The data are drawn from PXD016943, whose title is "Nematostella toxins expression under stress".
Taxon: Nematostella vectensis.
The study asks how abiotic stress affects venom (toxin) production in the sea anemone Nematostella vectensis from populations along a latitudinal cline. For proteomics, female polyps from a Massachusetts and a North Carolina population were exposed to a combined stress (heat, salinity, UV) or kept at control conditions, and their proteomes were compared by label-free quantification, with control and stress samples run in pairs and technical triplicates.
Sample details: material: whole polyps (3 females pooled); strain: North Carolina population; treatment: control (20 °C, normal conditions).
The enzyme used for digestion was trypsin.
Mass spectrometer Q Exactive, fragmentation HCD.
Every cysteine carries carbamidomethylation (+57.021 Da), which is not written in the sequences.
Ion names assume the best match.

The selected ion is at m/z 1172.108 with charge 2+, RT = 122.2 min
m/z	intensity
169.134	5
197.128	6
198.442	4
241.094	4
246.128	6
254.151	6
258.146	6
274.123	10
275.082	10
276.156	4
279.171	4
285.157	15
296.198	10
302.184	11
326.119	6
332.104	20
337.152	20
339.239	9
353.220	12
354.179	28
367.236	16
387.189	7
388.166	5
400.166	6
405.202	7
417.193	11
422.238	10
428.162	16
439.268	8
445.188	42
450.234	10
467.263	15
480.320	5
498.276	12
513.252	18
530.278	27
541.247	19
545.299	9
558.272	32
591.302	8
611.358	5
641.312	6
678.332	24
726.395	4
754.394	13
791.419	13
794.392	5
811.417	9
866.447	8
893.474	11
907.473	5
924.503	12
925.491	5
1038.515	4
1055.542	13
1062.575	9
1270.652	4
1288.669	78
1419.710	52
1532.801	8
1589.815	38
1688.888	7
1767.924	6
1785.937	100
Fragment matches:
m/z 276.156: y(2) +EK
m/z 405.202: y(3) +E
m/z 591.302: y(5) +SV
m/z 678.332: y(6) +S
m/z 791.419: y(7) +I
m/z 1062.575: y(10) +GTI
m/z 1288.669: y(12) +PE
m/z 1419.710: y(13) +M
m/z 1532.801: y(14) +I
m/z 1589.815: y(15) +G
m/z 1688.888: y(16) +V
m/z 1785.937: y(17) +P
m/z 893.474: y(17)++
m/z 285.157: b(3) +IGN
m/z 445.188: b(4) +C
m/z 558.272: b(5) +L
m/z 754.394: b(7) +PV
m/z 811.417: b(8) +G
m/z 924.503: b(9) +I
m/z 1055.542: b(10) +M
m/z 258.146: y(2)-H2O
m/z 387.189: y(3)-H2O
m/z 1270.652: y(12)-H2O
m/z 1767.924: y(17)-H2O
m/z 428.162: b(4)-NH3
m/z 541.247: b(5)-NH3
m/z 794.392: b(8)-NH3
m/z 907.473: b(9)-NH3
m/z 1038.515: b(10)-NH3
m/z 417.193: a(4)
m/z 530.278: a(5)
m/z 726.395: a(7)
m/z 169.134: internal PV-CO
m/z 197.128: internal PV
m/z 246.128: internal CL-CO
m/z 254.151: internal PVG
m/z 274.123: internal CL
m/z 275.082: internal NC
m/z 332.104: internal GNC
m/z 367.236: internal LPVG
m/z 388.166: internal NCL
m/z 498.276: internal PVGIM
Putative peptide: IGNCLPVGIMPEGTIISSVEEK
Reliability: 99%
Mods: only the fixed ones
Molecular formula: C101H171N25O34S2
Backbone bonds with an ion: 14 of 21
Protein match: Large ribosomal subunit protein uL2 (NEMVEDRAFT_v1g234970, A7S5T9)
Residues: 98-119
Neutral mass: 2342.201 Da